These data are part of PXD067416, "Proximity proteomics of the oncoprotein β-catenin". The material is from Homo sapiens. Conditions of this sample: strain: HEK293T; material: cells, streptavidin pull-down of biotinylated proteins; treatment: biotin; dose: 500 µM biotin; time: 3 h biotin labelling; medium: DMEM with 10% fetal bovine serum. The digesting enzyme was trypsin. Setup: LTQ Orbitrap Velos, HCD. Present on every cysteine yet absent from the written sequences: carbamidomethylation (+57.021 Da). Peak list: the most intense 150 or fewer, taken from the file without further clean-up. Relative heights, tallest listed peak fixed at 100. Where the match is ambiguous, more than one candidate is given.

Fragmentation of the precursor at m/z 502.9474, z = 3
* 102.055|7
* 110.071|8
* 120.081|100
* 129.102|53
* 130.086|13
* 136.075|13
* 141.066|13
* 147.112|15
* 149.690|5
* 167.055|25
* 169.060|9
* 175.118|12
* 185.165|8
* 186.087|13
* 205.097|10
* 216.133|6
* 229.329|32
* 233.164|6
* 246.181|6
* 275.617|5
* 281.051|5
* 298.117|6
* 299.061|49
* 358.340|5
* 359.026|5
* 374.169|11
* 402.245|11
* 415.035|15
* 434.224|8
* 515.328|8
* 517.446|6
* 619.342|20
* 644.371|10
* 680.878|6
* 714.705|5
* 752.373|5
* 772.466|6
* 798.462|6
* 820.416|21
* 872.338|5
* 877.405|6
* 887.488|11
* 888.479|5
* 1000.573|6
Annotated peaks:
imm(E)	102.055
imm(F)	120.081
y1+	175.118
b2+	205.097
y3+	402.245
y4+	515.328
y5+	644.371
y6+	772.466
y7+	887.488
y8+	1000.573
Matches: {"FGSSKIDKELINR": "very strong, 99%"}
Molecular formula: C66H111N19O21
Theoretical neutral mass: 1505.8202 Da
Error: +0.1 ppm
Matched intensity: 30%
Protein's organism: Homo sapiens
Observed mass: 1505.820 Da
Order not fixed by the main ion series: F1-G2, S3-K5, I11-N12